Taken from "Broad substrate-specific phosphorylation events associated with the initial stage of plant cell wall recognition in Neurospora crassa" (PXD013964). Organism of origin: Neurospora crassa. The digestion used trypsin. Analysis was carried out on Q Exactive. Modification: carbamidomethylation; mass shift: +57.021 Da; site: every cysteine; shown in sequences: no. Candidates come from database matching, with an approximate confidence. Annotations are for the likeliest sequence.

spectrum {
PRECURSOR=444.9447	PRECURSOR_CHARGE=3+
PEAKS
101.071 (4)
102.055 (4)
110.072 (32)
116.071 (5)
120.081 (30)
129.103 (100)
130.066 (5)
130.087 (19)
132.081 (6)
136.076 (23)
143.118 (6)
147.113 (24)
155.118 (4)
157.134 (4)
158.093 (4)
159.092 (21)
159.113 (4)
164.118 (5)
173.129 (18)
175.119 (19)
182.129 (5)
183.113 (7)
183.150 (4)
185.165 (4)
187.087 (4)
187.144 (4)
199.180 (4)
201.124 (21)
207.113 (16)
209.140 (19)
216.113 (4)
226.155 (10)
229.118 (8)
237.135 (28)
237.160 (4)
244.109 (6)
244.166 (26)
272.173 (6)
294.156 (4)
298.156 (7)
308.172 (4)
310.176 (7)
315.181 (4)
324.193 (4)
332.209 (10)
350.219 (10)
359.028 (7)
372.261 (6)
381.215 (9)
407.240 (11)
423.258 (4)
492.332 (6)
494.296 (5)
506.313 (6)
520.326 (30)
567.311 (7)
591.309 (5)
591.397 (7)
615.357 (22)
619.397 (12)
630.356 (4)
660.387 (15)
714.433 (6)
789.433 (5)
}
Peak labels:
y1 +K 147.113
y2 +P 244.166
y3 +K 372.261
y5 +GW 615.357
y6 +V 714.433
b2 +HV 237.135
b3 +I 350.219
b5 +LG 520.326
b6 +V 619.397
y1-H2O 129.103
y1-NH3 130.087
y2-H2O 226.155
b3-H2O 332.209
a2 209.140
a5 492.332
a6 591.397
H immonium 110.072
W immonium 159.092
Putative IDs: {"HVILGVVGWKPK": "99%"}
Mods: none
Error: +3.4 ppm
Intensity explained: 53%
Bond coverage: 8 of 11
From protein: Eukaryotic translation initiation factor 3 subunit D (NCU07380, Q7S2I2)
Measured neutral mass: 1331.812 Da
Order not fixed by the main ion series: H1-V2, L4-G5, G8-W9